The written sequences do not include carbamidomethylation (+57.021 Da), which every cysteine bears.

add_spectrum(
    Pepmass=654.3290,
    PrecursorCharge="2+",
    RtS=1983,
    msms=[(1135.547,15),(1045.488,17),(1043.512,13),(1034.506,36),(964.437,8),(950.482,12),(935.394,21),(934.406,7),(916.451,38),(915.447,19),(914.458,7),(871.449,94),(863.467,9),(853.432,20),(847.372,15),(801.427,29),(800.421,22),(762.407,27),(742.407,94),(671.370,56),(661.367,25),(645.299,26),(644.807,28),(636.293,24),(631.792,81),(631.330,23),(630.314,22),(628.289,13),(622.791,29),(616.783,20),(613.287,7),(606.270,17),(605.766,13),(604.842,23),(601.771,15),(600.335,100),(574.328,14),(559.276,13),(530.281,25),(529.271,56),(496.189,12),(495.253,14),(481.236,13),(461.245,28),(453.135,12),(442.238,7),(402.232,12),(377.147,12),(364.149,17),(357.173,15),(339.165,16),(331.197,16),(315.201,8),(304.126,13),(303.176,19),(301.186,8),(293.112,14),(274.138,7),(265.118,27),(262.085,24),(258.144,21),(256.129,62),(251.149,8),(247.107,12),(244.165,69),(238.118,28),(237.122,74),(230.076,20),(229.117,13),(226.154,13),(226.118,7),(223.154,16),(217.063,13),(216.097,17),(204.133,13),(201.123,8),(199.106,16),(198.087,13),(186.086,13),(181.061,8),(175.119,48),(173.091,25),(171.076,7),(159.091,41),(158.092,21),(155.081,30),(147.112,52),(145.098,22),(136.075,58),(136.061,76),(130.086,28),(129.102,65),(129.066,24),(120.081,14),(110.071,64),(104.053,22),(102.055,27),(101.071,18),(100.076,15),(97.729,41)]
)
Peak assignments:
147.112,y1 +K
244.165,y2 +P
315.201,y3 +A
402.232,y4 +S
600.335,y6 +PT
671.370,y7 +A
742.407,y8 +A
871.449,y9 +E
1034.506,y10 +Y
1135.547,y11 +T
173.091,b2 +AT
274.138,b3 +T
129.102,y1-H2O
130.086,y1-NH3
226.154,y2-H2O
853.432,y9-H2O
559.276,y11-H2O++
155.081,b2-H2O
256.129,b3-H2O
145.098,a2
357.173,internal APTS
364.149,internal YEA
102.055,imm. E
136.075,imm. Y
What it could be: {"ATTYEAAPTSAPK": "99%"}
Modifications: none
Chemical formula: C57H90N14O21
Cleavages seen: 10 of 12
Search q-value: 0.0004
Protein match: Netrin receptor DCC (Dcc, P70211)
Protein's organism: Mus musculus
Peptide ends: one end was not made by the enzyme
Residues whose order the peaks leave open: A1-T2, P8-T9

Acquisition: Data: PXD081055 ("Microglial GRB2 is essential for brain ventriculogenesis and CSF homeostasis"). Sample organism: Mus musculus. The sample: material: whole brain; genotype: wild type (Grb2 fl/fl control). The protease here was trypsin. Peptides were fragmented with HCD and the spectra were recorded on Q Exactive Plus.